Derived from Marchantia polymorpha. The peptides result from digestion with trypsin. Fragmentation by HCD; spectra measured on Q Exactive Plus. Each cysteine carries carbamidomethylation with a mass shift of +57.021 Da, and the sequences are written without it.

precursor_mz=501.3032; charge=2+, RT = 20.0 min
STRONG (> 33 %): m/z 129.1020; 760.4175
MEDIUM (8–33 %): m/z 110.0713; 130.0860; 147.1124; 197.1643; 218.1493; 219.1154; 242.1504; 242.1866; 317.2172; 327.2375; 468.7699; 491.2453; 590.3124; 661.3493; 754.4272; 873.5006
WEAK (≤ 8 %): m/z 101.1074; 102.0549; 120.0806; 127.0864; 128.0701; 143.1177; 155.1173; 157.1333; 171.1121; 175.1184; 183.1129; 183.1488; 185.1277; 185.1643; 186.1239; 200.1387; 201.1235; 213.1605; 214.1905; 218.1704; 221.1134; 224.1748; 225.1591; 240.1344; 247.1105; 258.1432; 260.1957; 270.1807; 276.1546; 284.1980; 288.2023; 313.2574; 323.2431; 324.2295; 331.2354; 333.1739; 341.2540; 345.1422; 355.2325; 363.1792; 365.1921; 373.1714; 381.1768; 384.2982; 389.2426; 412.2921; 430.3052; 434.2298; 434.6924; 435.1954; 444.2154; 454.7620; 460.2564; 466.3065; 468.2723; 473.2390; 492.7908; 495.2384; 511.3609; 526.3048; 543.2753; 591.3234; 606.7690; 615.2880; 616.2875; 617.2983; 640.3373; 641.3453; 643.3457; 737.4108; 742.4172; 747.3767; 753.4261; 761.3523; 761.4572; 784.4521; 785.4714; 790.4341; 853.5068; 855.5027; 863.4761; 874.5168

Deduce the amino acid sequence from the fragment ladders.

Precursor: m/z 501.3032; charge: 2+; neutral mass: 1000.592 Da.

y series, C-terminal residue first, counted from water plus a proton (19.018):
y1 147.1124: +128.0946 = K
y2 218.1493: +71.0369 = A
y3 333.1739: +115.0246 = D
y5 491.2453: +158.0714 = a gap (could be A + S, or G + T, in either order)
y6 590.3124: +99.0671 = V
y7 661.3493: +71.0369 = A
y8 760.4175: +99.0682 = V
y9 873.5006: +113.0831 = L/I
From the last y ion to the whole peptide (MH+): 128.10 = K

The b ions, taken from the N-terminus, build up from a proton (1.007):
b2 242.1866: +241.1793 = a gap (could be K + L/I, in either order)
b3 341.2540: +99.0674 = V
b4 412.2921: +71.0381 = A
b5 511.3609: +99.0688 = V
b 784.4521: +273.0912 = a gap (residues unknown)
From the last b ion to the whole peptide (MH+ - H2O): 199.14 = a gap (could be A + K, in either order)

Sequence with mass gaps: KLVAV[gap 158.0714]DAK. Read L as L or I.

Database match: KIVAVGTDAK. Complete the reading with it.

158.0714 Da is GT, whose residues add up to 158.069.
Total: 1000.592 Da calculated, 1000.592 Da from the precursor.

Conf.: near certain
Peak assignments: 129.10: y1-H2O | 760.42: y8 | 218.15: y2 | 661.35: y7 | 147.11: y1 | 873.50: y9 | 491.25: y5 | 590.31: y6 | 130.09: y1-NH3 | 242.19: b2 | 784.45: b8 | 101.11: a1 | 492.79: p-NH3²⁺ | 341.25: b3 | 225.16: b2-NH3 | 185.16: internal IV-CO | 511.36: b5 | 224.17: b2-H2O | 333.17: y3 | 171.11: internal VA | 313.26: a3 | 258.14: internal VGT | 214.19: a2 | 200.14: y2-H2O | 373.17: internal VGTD | 412.29: b4 | 323.24: b3-H2O | 213.16: internal IV | 324.23: b3-NH3 | 143.12: internal VA-CO | 345.14: internal GTDA | 240.13: internal VGT-H2O | 284.20: internal IVA | 473.24: y5-H2O | 643.35: y7-H2O | 201.12: y2-NH3 | 384.30: a4 | 270.18: internal VAV